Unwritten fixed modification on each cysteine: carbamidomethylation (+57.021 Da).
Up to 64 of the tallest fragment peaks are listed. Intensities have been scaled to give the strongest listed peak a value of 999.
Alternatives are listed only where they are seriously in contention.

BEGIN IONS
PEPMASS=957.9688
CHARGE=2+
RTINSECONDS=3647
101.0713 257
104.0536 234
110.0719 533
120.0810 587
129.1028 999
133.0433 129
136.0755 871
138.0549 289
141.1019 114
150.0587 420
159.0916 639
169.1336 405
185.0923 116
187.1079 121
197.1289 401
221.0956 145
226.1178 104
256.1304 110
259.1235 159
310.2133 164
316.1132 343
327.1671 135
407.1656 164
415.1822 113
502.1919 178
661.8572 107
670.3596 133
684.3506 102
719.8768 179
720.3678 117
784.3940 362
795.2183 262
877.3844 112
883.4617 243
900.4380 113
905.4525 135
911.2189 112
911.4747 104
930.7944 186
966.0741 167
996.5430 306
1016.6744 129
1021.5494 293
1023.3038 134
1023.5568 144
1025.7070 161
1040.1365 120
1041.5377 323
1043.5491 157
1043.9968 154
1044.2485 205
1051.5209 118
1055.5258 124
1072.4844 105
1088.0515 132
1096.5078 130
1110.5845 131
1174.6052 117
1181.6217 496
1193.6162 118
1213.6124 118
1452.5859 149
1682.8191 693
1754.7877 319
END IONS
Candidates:
  PVLCKDAVLNAWAEDVD - 0.99
Modifications: only the fixed ones | Molecular formula: C84H131N21O28S | Mass error: +1.9 ppm | Explained intensity: 32% | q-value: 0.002 | Protein match: Pyruvate kinase PKM (Pkm, P52480) | Organism: Mus musculus | Order taken from the database: P1-V2, C4-A7, E14-D15, V16-D17
Fragment annotation: 133.0433 is immonium C(cam) | 159.0916 is immonium W | 169.1336 is a2 | 197.1289 is b2 | 310.2133 is b3 | 316.1132 is AED internal | 502.1919 is WAED internal | 684.3506 is b12^2 | 719.8768 is b13^2 | 784.3940 is b7 | 883.4617 is b8 | 900.4380 is y16-H2O^2 | 996.5430 is b9 | 1110.5845 is b10 | 1181.6217 is b11 | 1682.8191 is b15

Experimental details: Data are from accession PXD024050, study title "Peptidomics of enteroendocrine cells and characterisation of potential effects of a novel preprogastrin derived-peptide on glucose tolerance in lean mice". This one is from Mus musculus. Protease treatment was omitted before the peptides were measured. MS/MS acquired on Q Exactive.